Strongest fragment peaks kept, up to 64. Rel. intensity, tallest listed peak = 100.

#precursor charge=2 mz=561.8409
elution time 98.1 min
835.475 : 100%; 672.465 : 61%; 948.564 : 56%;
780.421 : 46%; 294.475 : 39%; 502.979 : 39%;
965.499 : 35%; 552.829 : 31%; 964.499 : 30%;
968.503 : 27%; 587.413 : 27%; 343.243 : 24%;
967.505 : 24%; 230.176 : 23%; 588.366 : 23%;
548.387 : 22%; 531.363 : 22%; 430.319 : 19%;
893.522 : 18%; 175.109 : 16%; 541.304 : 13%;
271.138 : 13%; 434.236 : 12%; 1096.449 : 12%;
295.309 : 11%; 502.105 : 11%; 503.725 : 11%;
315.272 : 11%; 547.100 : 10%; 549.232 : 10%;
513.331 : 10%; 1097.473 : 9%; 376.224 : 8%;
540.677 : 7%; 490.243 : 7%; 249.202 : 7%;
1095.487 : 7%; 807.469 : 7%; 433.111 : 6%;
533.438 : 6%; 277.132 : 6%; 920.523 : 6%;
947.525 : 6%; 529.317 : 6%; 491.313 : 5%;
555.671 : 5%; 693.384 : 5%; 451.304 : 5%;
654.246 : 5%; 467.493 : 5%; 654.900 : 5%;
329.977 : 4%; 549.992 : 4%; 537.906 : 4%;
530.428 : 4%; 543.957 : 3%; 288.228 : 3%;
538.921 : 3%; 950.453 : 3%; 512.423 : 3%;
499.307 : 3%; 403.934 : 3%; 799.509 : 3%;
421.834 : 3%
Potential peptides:
  (+229.16)-LSELYLR [0.70]
Precursor neutral mass: 1121.667 Da
Assigned peaks: b1 at 343.243; y3-NH3 at 434.236; b3-H2O at 541.304; p-H2O++ at 552.829; y5 at 693.384; y6 at 780.421; a5 at 807.469; b5 at 835.475; b6 at 948.564

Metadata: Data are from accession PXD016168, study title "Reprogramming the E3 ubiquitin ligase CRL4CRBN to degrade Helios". Organism: Homo sapiens. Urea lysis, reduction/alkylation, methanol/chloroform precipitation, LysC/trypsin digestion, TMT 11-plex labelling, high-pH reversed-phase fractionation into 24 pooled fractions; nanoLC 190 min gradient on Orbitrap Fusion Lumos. The sample: run type: fraction series; strain: Jurkat; material: cells; health: T-cell acute lymphoblastic leukemia cell line; time: 4 hours; tmt channels: vehicle (DMSO) x3, ALV1 1 µM, ALV2 1 µM; fraction: 2. Protein cleavage by trypsin. Fragment spectra were generated by CID and measured on Orbitrap Fusion Lumos.